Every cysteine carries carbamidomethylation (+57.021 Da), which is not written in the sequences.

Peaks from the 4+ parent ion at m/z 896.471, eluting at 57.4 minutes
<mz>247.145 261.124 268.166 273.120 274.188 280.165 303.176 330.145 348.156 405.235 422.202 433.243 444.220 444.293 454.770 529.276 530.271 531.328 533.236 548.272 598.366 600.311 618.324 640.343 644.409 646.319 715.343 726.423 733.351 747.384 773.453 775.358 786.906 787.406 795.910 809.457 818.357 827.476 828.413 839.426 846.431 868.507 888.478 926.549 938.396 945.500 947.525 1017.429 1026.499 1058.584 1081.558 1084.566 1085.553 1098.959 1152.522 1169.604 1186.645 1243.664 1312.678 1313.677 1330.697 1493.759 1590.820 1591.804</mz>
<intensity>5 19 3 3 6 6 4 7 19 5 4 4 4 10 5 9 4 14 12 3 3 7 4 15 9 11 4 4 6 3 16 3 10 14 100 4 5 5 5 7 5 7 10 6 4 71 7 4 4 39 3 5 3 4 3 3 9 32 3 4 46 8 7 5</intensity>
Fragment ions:
- 444.220: y4
- 640.343: y6
- 1169.604: y10
- 1081.558: y19++
- 828.413: b8
- 1026.499: b10
- 330.145: y3-NH3
Peptide call: ARPMDLSGPTPVAQAQLNARPEITWLEPVPDGR [0.60]
Neutral mass: 3581.855 Da

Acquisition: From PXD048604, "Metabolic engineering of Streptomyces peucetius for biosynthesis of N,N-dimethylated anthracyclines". Species: Streptomyces peucetius subsp. caesius. The digesting enzyme was trypsin. Spectra were recorded on Q Exactive HF using HCD fragmentation.